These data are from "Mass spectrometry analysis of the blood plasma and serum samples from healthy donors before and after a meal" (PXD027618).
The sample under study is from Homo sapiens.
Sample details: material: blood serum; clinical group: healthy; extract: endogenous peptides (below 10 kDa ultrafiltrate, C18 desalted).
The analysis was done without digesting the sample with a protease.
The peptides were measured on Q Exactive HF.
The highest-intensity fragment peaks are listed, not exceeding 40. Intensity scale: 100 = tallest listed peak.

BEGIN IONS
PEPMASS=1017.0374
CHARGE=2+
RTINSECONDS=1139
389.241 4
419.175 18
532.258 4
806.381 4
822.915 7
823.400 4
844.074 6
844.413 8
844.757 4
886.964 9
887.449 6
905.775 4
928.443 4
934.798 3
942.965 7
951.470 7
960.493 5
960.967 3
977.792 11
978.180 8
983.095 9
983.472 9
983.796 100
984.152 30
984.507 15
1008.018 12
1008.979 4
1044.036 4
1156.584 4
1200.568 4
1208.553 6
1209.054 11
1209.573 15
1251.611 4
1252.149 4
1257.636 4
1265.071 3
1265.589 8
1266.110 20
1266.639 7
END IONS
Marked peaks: [(389.241, "y3"), (1257.636, "b10"), (822.915, "b14++"), (886.964, "b15++"), (942.965, "b16-NH3++"), (1008.018, "precursor-H2O++")]
Hits:
1) REYHTEKLVTSKGDKEL (weak)